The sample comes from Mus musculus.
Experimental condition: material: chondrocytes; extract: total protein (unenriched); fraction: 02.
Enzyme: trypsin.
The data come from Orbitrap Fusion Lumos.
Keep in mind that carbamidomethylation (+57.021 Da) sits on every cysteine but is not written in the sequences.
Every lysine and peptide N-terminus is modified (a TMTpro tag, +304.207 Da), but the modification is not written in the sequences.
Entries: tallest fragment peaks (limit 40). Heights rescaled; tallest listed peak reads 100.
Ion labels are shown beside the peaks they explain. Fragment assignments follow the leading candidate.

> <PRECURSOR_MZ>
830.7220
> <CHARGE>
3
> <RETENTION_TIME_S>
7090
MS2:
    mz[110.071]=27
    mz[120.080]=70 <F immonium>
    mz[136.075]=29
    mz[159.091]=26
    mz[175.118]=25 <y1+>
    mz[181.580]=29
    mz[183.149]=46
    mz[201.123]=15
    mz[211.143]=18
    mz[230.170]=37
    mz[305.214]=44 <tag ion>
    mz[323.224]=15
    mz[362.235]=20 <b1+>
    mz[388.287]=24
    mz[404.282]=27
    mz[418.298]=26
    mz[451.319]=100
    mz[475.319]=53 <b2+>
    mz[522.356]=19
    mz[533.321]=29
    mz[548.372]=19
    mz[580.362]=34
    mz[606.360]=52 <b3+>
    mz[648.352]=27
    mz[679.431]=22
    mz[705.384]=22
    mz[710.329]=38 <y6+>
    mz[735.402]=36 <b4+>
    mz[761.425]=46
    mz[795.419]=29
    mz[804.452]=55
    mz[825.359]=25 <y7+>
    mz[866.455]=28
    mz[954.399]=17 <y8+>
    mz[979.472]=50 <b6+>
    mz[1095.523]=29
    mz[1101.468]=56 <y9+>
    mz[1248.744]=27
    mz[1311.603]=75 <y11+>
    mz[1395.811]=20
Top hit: GLMEEDAEPIFEDVMMSSR (high)
Chemical formula: C99[13C]7H169N23[15N]2O37S3; Error: -0.3 ppm; Intensity explained: 40%; Bonds covered: 11 of 18; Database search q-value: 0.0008; Protein's organism: Mus musculus; Measured neutral mass: 2489.144 Da; Residues whose order the peaks leave open: E5-D6, A7-E8, P9-I10, V14-S18